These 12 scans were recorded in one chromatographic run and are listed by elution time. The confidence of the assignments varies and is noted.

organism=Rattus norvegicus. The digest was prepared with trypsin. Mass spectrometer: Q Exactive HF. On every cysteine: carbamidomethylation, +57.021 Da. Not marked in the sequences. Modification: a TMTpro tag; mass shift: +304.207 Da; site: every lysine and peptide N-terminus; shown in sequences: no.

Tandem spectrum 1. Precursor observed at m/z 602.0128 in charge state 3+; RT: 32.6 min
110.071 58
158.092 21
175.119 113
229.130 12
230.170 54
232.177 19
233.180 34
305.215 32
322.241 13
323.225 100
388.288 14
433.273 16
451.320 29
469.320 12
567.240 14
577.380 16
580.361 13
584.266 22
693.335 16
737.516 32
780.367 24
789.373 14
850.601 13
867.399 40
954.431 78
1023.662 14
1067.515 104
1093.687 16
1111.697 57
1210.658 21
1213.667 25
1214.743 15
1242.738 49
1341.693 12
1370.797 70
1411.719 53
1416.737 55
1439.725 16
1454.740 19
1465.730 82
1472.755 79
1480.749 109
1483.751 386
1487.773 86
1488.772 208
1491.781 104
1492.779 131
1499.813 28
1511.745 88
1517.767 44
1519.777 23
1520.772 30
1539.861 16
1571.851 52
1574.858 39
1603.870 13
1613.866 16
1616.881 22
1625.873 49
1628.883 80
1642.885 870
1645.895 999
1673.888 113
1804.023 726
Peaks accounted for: 158.092 y1-NH3, 175.119 y1, 229.130 y2-NH3, 305.215 whole tag, 469.320 b3(2+), 693.335 y6, 737.516 b1, 780.367 y7, 850.601 b2, 867.399 y8, 954.431 y9, 1067.515 y10, 1093.687 b5-H2O, 1111.697 b5, 1214.743 a6, 1242.738 b6, 1370.797 b7, 1804.023 p
Proposed sequence: KLSSSMQTSAR [probable]

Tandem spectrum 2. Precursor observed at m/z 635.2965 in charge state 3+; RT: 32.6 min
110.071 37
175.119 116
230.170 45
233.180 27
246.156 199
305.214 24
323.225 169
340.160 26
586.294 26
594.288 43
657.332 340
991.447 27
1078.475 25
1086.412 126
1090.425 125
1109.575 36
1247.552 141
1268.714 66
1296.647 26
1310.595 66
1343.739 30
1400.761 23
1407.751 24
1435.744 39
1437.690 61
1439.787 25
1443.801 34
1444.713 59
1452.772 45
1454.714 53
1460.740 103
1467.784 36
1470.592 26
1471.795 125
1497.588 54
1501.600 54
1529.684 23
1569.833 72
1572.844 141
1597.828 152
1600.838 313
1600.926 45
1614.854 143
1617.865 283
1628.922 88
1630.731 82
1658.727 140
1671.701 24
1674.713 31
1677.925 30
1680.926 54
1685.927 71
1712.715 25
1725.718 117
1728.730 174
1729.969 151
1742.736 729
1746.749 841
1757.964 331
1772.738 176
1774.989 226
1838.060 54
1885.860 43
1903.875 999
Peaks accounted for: 175.119 y1, 246.156 y2, 305.214 whole tag, 586.294 y6, 594.288 b2, 657.332 y7, 991.447 y10-NH3, 1078.475 y11-NH3, 1247.552 b8, 1310.595 y13, 1529.684 b12, 1630.731 a13, 1658.727 b13, 1903.875 p
Proposed sequence: CESQSTLDAGPGEAR with a sodium ion in place of a proton (+21.982 Da) (unlocalised) [possible]

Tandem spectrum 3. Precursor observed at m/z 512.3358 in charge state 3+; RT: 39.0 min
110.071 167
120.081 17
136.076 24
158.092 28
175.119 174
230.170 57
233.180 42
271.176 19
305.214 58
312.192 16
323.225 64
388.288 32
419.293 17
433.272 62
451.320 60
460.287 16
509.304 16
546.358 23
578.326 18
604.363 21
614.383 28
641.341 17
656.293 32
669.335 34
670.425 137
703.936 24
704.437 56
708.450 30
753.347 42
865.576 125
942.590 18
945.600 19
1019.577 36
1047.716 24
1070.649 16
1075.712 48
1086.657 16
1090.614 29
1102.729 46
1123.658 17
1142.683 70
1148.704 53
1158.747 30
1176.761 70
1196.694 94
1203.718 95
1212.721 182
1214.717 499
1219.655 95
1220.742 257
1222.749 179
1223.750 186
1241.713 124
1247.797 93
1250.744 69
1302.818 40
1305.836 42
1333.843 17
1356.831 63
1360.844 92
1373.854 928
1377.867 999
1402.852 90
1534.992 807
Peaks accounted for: 158.092 y1-NH3, 175.119 y1, 271.176 y2-NH3, 305.214 whole tag, 433.272 b1, 460.287 y4, 670.425 y6, 865.576 b2, 945.600 b3-NH3, 1047.716 a4, 1075.712 b4, 1102.729 y7, 1158.747 b5-H2O, 1176.761 b5, 1247.797 b6, 1534.992 p
Proposed sequence: QKPITALR [probable]

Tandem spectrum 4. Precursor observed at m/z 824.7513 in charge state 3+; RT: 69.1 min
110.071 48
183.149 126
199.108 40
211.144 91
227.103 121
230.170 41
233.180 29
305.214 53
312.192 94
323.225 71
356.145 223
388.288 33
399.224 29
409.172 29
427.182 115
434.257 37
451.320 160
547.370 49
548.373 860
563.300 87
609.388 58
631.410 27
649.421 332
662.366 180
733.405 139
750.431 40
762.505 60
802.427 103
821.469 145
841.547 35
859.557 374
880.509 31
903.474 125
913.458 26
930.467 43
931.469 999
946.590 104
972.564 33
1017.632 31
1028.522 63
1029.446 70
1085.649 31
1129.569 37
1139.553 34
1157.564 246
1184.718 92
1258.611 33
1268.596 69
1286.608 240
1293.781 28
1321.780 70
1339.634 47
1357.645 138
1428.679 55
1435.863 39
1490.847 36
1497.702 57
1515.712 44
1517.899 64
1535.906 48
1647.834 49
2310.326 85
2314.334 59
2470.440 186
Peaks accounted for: 183.149 int. PI-CO, 199.108 int. TP, 211.144 int. PI, 227.103 int. EP, 305.214 whole tag, 312.192 int. PIT, 356.145 int. EPE, 399.224 int. SPIT, 427.182 int. PEEA, 434.257 b1, 451.320 y1, 548.373 y2, 563.300 b2, 631.410 y3-H2O, 649.421 y3, 662.366 b3, 733.405 b4, 762.505 y4, 802.427 b5-H3PO4, 841.547 y5-H2O, 859.557 y5, 931.469 b6-H3PO4, 946.590 y6, 1017.632 y7, 1028.522 b7-H3PO4, 1029.446 b6, 1157.564 b8-H3PO4, 1286.608 b9-H3PO4, 1357.645 b10-H3PO4, 1428.679 b11-H3PO4, 1515.712 b12-H3PO4
Proposed sequence: EEVAS(ph)EPEEAASPITPK [confident]

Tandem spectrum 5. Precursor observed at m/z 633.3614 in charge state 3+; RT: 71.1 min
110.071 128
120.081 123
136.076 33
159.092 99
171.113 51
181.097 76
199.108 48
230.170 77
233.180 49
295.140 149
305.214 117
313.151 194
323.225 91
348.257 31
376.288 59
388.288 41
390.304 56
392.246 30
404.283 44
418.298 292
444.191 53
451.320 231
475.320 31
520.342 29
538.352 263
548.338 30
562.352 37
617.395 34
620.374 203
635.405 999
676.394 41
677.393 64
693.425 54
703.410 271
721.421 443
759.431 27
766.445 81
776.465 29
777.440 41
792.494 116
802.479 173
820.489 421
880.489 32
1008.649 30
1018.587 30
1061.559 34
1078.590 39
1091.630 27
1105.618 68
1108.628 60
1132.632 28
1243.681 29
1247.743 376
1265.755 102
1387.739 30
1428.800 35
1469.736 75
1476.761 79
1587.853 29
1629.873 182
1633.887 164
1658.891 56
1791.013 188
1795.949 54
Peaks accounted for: 159.092 imm W, 171.113 int. PT-CO, 181.097 int. PT-H2O, 199.108 int. PT, 295.140 int. PTN-H2O, 305.214 whole tag, 313.151 int. PTN, 390.304 a1, 418.298 b1, 444.191 int. PTNM, 451.320 y1, 520.342 y2-H2O, 538.352 y2, 617.395 y3-H2O, 620.374 b2, 635.405 y3, 693.425 a3, 703.410 b3-H2O, 721.421 b3, 766.445 y4, 792.494 a4, 802.479 b4-H2O, 820.489 b4, 880.489 y5, 1018.587 b6, 1061.559 y7-NH3, 1078.590 y7, 1132.632 b7
Proposed sequence: LW(ox)TVPTNMPSK [probable]

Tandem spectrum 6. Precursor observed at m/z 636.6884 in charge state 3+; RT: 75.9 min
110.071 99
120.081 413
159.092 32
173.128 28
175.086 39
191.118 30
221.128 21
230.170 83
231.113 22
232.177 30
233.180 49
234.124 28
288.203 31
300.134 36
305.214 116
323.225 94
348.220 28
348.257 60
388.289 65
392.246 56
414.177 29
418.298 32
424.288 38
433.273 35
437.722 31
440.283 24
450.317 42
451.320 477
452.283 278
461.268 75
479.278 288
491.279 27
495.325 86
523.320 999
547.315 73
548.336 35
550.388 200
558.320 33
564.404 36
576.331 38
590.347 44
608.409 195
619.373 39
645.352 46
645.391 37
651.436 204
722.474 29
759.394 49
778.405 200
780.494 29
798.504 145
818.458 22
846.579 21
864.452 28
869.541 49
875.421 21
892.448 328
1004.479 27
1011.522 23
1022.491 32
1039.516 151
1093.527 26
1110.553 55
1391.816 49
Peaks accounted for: 120.081 imm F, 159.092 imm W, 300.134 int. PW(ox), 305.214 whole tag, 392.246 b1, 414.177 int. PW(ox)N, 451.320 y1, 461.268 b2-H2O, 479.278 b2, 548.336 a3, 550.388 y2, 558.320 b3-H2O, 576.331 b3, 651.436 y3, 778.405 b4, 780.494 y4-H2O, 798.504 y4, 864.452 a5, 869.541 y5, 875.421 b5-NH3, 892.448 b5, 1011.522 a6, 1022.491 b6-NH3, 1039.516 b6, 1093.527 b7-NH3, 1110.553 b7
Proposed sequence: SSPW(ox)NFAFTVK [likely]

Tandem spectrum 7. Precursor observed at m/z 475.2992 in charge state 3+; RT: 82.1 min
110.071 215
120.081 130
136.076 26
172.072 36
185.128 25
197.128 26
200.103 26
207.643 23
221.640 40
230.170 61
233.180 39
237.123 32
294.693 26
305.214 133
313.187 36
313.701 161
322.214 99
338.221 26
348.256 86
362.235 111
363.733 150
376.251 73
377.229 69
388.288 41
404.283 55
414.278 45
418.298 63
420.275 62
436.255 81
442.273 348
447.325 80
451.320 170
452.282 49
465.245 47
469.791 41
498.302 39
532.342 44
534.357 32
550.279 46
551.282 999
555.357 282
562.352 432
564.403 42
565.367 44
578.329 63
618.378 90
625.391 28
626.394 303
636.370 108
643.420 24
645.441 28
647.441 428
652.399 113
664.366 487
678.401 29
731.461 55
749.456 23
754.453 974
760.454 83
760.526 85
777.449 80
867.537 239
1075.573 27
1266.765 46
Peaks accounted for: 305.214 whole tag, 436.255 b1, 451.320 y1, 534.357 y2, 551.282 b2, 636.370 a3, 647.441 y3, 664.366 b3, 749.456 a4, 760.526 y4, 777.449 b4
Proposed sequence: MDLLLT(-h2o)K [probable]

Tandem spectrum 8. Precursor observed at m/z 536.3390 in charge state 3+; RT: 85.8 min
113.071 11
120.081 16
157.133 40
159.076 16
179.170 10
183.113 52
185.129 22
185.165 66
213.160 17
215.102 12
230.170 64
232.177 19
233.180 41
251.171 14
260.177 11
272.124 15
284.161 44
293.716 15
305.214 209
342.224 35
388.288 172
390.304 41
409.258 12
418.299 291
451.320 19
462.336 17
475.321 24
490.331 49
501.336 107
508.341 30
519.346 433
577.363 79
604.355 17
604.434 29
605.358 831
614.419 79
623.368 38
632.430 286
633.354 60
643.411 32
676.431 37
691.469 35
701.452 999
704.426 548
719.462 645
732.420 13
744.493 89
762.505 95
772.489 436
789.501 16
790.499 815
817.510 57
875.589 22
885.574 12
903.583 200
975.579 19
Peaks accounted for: 157.133 int. AL-CO, 159.076 int. SA, 185.129 int. AL, 185.165 int. LV-CO, 213.160 int. LV, 305.214 whole tag, 390.304 a1, 409.258 y5(2+), 418.299 b1, 451.320 y1, 490.331 y2-H2O, 501.336 b2-H2O, 508.341 y2, 519.346 b2, 604.434 a3, 605.358 y3, 614.419 b3-H2O, 632.430 b3, 691.469 a4, 701.452 b4-H2O, 704.426 y4, 719.462 b4, 762.505 a5, 772.489 b5-H2O, 790.499 b5, 817.510 y5, 875.589 a6, 885.574 b6-H2O, 903.583 b6, 975.579 y7
Proposed sequence: LTLSALVD(-h2o)GK [probable]

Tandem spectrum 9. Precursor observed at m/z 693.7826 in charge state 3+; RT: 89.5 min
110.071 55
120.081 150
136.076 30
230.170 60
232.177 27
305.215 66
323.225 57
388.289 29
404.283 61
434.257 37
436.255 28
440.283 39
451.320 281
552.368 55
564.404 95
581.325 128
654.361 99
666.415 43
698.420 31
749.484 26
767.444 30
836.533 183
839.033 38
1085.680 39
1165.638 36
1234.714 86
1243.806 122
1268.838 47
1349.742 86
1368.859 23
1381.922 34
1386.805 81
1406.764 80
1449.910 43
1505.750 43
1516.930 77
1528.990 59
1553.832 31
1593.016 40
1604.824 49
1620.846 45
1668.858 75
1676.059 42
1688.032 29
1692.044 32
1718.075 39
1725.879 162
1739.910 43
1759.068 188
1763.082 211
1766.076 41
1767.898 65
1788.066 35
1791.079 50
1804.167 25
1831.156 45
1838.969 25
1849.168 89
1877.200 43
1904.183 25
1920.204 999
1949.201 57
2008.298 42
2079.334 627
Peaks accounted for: 120.081 imm F, 305.215 whole tag, 404.283 b1, 698.420 b3, 836.533 y8, 1243.806 b5, 1268.838 y9, 1381.922 y10, 1528.990 y11, 1593.016 b8-NH3, 1676.059 y12, 1877.200 b11, 2079.334 p
Proposed sequence: VFFLKPLRPVALA [probable]

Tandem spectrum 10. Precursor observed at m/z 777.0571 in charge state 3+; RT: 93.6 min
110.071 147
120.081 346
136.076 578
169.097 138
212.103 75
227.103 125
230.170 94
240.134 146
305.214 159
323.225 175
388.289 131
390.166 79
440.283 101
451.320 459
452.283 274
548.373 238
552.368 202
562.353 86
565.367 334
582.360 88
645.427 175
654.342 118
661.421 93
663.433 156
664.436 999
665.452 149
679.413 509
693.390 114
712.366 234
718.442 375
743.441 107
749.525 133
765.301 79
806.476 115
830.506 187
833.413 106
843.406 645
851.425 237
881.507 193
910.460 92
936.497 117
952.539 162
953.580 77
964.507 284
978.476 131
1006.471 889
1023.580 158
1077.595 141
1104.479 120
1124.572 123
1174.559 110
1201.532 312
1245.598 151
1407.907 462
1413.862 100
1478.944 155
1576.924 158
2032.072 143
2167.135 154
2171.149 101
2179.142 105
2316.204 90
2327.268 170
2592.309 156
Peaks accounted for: 120.081 imm F, 136.076 imm Y, 240.134 int. PAA, 305.214 whole tag, 451.320 y1, 452.283 b1, 582.360 y2, 679.413 y3, 712.366 b3, 843.406 b4, 936.497 y5, 978.476 a5, 1006.471 b5, 1174.559 b7, 1245.598 b8
Proposed sequence: FMEMYPAAFCPPMK with an M+1 precursor [confident]

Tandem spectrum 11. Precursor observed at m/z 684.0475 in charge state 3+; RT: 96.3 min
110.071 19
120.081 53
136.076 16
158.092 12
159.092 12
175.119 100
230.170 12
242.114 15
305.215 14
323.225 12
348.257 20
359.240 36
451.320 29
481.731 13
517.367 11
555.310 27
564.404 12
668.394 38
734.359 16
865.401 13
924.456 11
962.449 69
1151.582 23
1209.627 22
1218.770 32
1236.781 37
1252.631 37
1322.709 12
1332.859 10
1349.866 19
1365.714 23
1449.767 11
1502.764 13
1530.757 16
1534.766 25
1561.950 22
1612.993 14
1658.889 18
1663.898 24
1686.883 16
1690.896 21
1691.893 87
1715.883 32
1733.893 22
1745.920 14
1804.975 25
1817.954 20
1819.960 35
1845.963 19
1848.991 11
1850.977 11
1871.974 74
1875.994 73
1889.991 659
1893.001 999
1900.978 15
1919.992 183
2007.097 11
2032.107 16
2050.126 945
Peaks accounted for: 120.081 imm F, 136.076 imm Y, 158.092 y1-NH3, 175.119 y1, 305.215 whole tag, 359.240 y3, 555.310 b2, 668.394 b3, 924.456 y9-NH3, 1151.582 y12-NH3, 1252.631 y13-NH3, 1365.714 y14-NH3, 1658.889 y16, 1663.898 a14, 1691.893 b14, 1804.975 b15, 2050.126 p
Proposed sequence: SYIITGGLGGFGLELAR and a sodium ion in place of a proton (+21.982 Da), position not fixed by the fragments [possible]

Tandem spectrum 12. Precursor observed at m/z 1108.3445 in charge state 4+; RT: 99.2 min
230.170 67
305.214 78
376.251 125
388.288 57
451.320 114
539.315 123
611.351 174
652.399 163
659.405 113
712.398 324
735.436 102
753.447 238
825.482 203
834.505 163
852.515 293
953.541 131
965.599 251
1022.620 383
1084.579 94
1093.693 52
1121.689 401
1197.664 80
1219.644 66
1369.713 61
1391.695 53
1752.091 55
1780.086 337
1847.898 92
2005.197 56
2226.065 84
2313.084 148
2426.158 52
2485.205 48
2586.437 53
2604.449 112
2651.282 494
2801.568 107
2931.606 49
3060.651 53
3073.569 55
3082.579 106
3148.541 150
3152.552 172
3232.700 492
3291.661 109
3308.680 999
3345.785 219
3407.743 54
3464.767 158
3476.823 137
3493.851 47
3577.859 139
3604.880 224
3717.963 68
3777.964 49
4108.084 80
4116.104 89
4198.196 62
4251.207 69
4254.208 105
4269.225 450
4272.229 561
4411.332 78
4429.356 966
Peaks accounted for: 305.214 whole tag, 376.251 b1, 451.320 y1, 539.315 b2, 611.351 y2, 652.399 b3, 659.405 int. PEK, 712.398 y3, 735.436 b4-H2O, 753.447 b4, 825.482 y4, 834.505 b5-H2O, 852.515 b5, 953.541 y5, 965.599 b6, 1022.620 b7, 1084.579 y6, 1093.693 a8, 1121.689 b8, 1197.664 y7, 1369.713 y9, 1752.091 a11, 1780.086 b11, 1847.898 y13, 2005.197 b13, 2226.065 y17, 2313.084 y18, 2426.158 y19, 2651.282 y21, 3291.661 y24-H2O
Proposed sequence: AYLTVLGVPEKPQISGFSSPVMEGDLMQLTCK with a sodium ion in place of a proton (+21.982 Da); the site is not settled [probable]